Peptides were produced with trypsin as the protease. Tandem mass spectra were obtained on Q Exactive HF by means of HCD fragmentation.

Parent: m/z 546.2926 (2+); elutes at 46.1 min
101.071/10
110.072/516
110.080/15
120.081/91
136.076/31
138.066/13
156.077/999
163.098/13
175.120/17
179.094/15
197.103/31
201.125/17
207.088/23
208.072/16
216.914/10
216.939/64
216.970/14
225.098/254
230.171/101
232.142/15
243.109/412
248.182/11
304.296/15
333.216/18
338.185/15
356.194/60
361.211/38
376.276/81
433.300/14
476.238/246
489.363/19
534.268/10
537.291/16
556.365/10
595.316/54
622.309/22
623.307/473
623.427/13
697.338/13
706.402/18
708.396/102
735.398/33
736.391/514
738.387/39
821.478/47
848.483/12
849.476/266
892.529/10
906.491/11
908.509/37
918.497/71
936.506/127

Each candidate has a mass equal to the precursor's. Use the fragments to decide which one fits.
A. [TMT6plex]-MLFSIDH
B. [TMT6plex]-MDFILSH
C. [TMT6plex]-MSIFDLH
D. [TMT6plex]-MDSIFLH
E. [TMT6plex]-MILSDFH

Chosen: B ([TMT6plex]-MDFILSH). Matches (b and y ions) = 5 for A, 9 for B, 4 for C, 4 for D and 3 for E.

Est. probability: 0.99
Peak identities: 110.072 (imm H) | 120.081 (imm F) | 138.066 (y1-H2O) | 156.077 (y1) | 201.125 (int(LS)) | 225.098 (y2-H2O) | 230.171 (intact tag) | 243.109 (y2) | 333.216 (a1) | 338.185 (y3-H2O) | 356.194 (y3) | 361.211 (b1) | 476.238 (b2) | 537.291 (parent-H2O++) | 595.316 (a3) | 623.307 (b3) | 708.396 (a4) | 736.391 (b4) | 821.478 (a5) | 849.476 (b5) | 908.509 (a6) | 918.497 (b6-H2O) | 936.506 (b6)